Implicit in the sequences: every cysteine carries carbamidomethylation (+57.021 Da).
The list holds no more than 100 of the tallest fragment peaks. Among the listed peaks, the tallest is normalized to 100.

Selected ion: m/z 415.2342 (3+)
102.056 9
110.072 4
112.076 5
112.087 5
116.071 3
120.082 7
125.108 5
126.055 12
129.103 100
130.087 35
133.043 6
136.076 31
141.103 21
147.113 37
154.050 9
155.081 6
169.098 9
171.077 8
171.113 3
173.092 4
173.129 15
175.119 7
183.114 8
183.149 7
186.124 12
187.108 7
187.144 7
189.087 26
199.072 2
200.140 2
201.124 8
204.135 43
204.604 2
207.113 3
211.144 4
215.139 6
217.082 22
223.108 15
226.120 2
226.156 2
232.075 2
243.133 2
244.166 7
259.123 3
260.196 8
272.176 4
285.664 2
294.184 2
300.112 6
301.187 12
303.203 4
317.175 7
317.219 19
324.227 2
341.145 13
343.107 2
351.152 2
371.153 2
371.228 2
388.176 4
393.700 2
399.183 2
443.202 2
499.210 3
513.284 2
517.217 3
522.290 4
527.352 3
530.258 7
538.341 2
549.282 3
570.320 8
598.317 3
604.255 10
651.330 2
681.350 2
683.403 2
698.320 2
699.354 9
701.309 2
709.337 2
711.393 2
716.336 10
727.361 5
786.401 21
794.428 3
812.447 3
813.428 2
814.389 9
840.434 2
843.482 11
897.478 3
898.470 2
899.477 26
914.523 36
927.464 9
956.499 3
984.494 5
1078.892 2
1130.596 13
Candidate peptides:
  LSEACRPILGK [0.99]
Modifications: only the fixed ones | Chemical formula: C53H94N16O16S | Theoretical neutral mass: 1242.6754 Da | Precursor mass error: +4.3 ppm | Bonds covered: 9 of 10 | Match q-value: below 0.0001 | Protein: BCCT family transporter (FUT82_13855, A0A0B7GQH4) | Location: 175-185
Interpreted peaks: {"147.113": "y(1)+", "204.135": "y(2)+", "317.219": "y(3)+", "527.352": "y(5)+", "843.482": "y(7)+", "914.523": "y(8)+", "522.290": "y(9)++", "1130.596": "y(10)+", "201.124": "b(2)+", "814.389": "b(7)+", "927.464": "b(8)+", "129.103": "y(1)-H2O+", "130.087": "y(1)-NH3+", "186.124": "y(2)-H2O+", "187.108": "y(2)-NH3+", "513.284": "y(9)-H2O++", "183.114": "b(2)-H2O+", "399.183": "b(7)-NH3++", "173.129": "a(2)+", "899.477": "a(8)+", "324.227": "int(PIL)", "388.176": "int(ACR)", "517.217": "int(EACR)", "102.056": "imm. E", "112.087": "imm. R-NH3", "133.043": "imm. C(cam)"}

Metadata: Cleavage enzyme: trypsin. MS used: Q Exactive.